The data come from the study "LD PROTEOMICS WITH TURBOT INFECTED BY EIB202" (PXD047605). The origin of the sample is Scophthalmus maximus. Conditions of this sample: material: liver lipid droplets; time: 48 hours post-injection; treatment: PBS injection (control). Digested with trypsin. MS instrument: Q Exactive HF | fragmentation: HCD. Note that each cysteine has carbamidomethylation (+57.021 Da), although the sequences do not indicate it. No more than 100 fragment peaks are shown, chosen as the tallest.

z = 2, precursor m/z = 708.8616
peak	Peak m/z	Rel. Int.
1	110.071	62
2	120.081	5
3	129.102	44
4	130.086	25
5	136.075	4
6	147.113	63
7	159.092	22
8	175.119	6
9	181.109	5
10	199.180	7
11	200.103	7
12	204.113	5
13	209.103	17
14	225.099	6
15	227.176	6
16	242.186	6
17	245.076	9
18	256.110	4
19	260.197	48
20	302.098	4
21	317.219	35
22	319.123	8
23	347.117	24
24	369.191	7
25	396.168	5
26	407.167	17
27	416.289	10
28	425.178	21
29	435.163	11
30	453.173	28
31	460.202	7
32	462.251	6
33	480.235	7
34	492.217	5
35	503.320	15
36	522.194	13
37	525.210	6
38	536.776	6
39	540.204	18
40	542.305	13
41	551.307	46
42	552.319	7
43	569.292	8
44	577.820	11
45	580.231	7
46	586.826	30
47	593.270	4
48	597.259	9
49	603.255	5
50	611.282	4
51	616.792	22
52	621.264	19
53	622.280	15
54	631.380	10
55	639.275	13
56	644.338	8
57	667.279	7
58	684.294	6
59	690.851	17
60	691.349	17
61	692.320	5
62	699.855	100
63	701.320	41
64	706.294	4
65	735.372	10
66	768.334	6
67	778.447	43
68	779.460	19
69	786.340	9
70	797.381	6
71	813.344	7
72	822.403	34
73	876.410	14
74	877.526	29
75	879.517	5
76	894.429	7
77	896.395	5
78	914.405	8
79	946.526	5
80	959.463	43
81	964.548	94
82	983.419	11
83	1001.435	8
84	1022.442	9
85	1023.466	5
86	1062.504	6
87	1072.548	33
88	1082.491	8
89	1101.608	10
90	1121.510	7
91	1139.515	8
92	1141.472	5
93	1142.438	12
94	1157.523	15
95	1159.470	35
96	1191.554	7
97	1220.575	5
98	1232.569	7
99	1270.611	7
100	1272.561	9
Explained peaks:
110.071  Imm-H
120.081  Imm-F
129.102  y1-H2O
130.086  y1-NH3
147.113  y1
181.109  int AH-CO
209.103  int AH
225.099  int HS
242.186  y2-H2O
245.076  b2
260.197  y2
317.219  y3
416.289  y4
425.178  a4
435.163  b4-H2O
453.173  b4
492.217  b9-H2O++
503.320  y5
522.194  b5-H2O
540.204  b5
542.305  y10-H2O++
551.307  y10++
577.820  y11-H2O++
586.826  y11++
611.282  a6
621.264  b6-H2O
631.380  y6
639.275  b6
644.338  y12++
699.855  prec-H2O++
768.334  b7-H2O
778.447  y7
786.340  b7
896.395  b8-H2O
914.405  b8
964.548  y9
983.419  b9-H2O
1001.435  b9
1082.491  b10-H2O
1101.608  y10
1139.515  b11-H2O
1157.523  b11
1270.611  b12
Best match: EDAHSVFQSVGLK (confident, 99%)
Precursor error: +2.9 ppm
Intensity explained: 59%
Backbone bonds with an ion: 12 of 12
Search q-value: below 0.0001
Measured neutral mass: 1415.709 Da
Probably co-isolated: WCLHSICSDLK (2+, m/z 709.83): b2 347.117, b3 460.202, b4 597.259, b5 684.294, y6 735.372, b6 797.381, y7 822.403, y8 959.463, y9 1072.548, b9 1159.470